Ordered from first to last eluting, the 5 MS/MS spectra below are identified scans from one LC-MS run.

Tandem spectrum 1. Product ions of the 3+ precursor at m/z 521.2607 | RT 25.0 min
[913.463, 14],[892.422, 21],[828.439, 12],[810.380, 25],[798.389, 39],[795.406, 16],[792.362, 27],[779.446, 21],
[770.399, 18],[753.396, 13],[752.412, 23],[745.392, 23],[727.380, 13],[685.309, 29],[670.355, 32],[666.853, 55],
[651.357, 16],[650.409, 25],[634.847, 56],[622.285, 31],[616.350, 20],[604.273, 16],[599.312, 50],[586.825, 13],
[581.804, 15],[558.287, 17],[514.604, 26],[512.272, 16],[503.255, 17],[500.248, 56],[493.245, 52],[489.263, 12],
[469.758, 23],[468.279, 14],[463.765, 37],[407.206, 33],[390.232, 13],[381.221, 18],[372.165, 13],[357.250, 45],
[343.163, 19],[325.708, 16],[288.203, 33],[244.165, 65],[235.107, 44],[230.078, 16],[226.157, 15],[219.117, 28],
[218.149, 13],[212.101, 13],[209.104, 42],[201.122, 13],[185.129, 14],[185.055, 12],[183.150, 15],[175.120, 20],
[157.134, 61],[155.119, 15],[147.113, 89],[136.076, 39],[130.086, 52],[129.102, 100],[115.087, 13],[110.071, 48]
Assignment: KQDGAVAM(+15.99)EMQPLK
Reliability: near certain
Close rivals: -
Modified residues: oxidation on M8
Precursor error: -2.4 ppm
Bond coverage: 7 of 13
Peaks accounted for: y1-H2O 129.10, y1-NH3 130.09, y1 147.11, int DGAV 343.16, y3 357.25, y4-NH3 468.28, b5 500.25, y10-H2O++ 558.29, b6 599.31, y5 616.35, b7 670.36, y6-H2O 727.38, y6 745.39, y7 892.42

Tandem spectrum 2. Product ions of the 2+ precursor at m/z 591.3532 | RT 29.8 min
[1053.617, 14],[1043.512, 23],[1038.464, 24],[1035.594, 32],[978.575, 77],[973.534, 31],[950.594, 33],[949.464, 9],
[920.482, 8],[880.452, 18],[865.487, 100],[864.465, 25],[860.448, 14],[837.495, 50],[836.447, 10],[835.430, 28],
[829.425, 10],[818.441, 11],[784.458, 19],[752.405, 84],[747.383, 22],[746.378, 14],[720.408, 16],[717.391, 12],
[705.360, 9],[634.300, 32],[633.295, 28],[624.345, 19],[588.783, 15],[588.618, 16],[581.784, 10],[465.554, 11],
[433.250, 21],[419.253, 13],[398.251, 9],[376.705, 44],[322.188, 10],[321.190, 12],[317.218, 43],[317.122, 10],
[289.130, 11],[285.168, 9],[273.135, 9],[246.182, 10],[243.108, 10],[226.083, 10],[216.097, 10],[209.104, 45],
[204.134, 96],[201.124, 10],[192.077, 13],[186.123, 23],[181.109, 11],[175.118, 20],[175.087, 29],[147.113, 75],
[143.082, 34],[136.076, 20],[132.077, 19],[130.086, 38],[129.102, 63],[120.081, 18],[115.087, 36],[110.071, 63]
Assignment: AGRIPEQILGK
Reliability: near certain
Close rivals: -
Modified residues: none
Precursor error: -0.8 ppm
Bond coverage: 7 of 10
Peaks accounted for: y1-H2O 129.10, y1-NH3 130.09, y1 147.11, y2-H2O 186.12, y2 204.13, b3 285.17, y3 317.22, b7++ 376.71, b4 398.25, b8++ 433.25, b6 624.35, b7 752.41, y7 784.46, a8 837.50, b8 865.49, b9 978.58, b10 1035.59

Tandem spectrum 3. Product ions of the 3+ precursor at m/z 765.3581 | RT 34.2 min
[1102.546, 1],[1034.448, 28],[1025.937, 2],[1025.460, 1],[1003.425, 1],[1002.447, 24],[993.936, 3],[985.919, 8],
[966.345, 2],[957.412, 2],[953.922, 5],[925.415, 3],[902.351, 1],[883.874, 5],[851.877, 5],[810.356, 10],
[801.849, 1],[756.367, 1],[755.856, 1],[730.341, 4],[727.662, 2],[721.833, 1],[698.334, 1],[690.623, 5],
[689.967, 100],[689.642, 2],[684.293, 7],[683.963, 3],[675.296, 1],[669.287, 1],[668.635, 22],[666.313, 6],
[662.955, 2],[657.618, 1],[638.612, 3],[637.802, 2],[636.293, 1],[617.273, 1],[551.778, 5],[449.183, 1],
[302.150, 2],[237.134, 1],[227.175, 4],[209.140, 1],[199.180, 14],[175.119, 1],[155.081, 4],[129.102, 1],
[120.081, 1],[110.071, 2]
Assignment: IIPGFM(+15.99)C(+57.02)QGGDFTRHNGTGGR
Reliability: near certain
Close rivals: -
Modified residues: oxidation on M6 and carbamidomethylation on C7
Precursor error: +1.9 ppm
Bond coverage: 12 of 20
Peaks accounted for: immonium H 110.07, immonium F 120.08, int PG 155.08, y1 175.12, a2 199.18, b2 227.18, int PGF 302.15, int PGFM(+15.99) 449.18, y10++ 551.78, y12++ 637.80, y18+++ 657.62, y13++ 666.31, y19+++ 689.97, y7 698.33, y14-NH3++ 721.83, y20+++ 727.66, y14++ 730.34, y15-NH3++ 801.85, y15++ 810.36, y16-CH4SO++ 851.88, y16++ 883.87, y17-CH4SO++ 925.42, y18-CH4SO++ 953.92, y17++ 957.41, y18++ 985.92, b9-H2O 1002.45, y19-NH3++ 1025.94, y19++ 1034.45, y10 1102.55

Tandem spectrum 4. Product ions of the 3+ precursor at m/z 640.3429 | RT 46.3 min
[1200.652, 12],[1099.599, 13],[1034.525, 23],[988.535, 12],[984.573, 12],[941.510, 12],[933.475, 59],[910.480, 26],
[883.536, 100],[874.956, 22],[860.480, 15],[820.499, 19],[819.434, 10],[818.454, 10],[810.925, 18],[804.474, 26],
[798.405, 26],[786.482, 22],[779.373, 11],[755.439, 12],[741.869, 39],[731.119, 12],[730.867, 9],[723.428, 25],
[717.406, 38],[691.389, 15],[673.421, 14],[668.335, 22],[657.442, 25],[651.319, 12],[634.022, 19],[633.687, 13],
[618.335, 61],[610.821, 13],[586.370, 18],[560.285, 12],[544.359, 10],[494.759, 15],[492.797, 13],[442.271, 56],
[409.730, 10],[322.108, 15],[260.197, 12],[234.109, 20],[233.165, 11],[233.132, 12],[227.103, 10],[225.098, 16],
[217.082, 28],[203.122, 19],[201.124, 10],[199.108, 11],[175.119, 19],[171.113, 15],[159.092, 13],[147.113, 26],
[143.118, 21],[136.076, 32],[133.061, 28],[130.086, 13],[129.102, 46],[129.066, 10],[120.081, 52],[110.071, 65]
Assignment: VAQQC(+57.02)RENIFAIQTLK
Reliability: very likely
Close rivals: -
Modified residues: carbamidomethylation on C5
Precursor error: -1.4 ppm
Bond coverage: 7 of 15
Peaks accounted for: immonium F 120.08, y1-H2O 129.10, y1-NH3 130.09, a2 143.12, y1 147.11, b2 171.11, y2 260.20, y6 673.42, y13++ 810.93, y7 820.50, y14++ 874.96, y15++ 910.48

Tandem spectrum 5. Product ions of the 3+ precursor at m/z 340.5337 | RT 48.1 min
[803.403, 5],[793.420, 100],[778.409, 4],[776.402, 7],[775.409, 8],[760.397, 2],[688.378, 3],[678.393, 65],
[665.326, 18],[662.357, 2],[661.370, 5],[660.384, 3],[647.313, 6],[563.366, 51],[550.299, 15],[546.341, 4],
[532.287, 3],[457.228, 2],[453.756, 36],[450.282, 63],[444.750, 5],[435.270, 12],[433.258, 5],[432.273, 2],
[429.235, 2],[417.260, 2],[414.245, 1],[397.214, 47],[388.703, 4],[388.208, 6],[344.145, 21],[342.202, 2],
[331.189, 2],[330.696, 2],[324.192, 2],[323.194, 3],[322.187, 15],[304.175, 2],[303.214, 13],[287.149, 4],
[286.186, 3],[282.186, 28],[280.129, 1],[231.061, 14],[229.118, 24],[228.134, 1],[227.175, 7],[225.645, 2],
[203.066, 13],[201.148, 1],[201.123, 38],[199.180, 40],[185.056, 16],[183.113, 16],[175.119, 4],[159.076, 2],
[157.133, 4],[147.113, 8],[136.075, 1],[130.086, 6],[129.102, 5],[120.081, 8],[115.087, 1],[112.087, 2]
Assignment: LLDDLFRK
Reliability: near certain
Close rivals: -
Modified residues: none
Precursor error: -1.8 ppm
Bond coverage: 7 of 7
Peaks accounted for: immonium R-NH3 112.09, immonium F 120.08, y1-H2O 129.10, y1-NH3 130.09, y1 147.11, a2 199.18, int LD-CO 201.12, int DD-CO 203.07, y3++ 225.65, b2 227.18, int LD 229.12, int DD 231.06, y4++ 282.19, y2-NH3 286.19, y2 303.21, int FR 304.18, b3-H2O 324.19, y5-H2O++ 330.70, y5-NH3++ 331.19, b3 342.20, int LDD 344.15, y6-H2O++ 388.21, y6-NH3++ 388.70, y6++ 397.21, int LFR 417.26, a4 429.24, y3-H2O 432.27, y3-NH3 433.26, y7-H2O++ 444.75, y3 450.28, y7++ 453.76, b4 457.23, int DLFR 532.29, y4-NH3 546.34, y4 563.37, y5-H2O 660.38, y5-NH3 661.37, y5 678.39, y6-H2O 775.41, y6 793.42

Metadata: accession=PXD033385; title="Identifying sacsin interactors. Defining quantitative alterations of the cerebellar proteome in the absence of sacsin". Species listed for the study: Homo sapiens and Mus musculus. Protease used: trypsin. Fragmentation = HCD.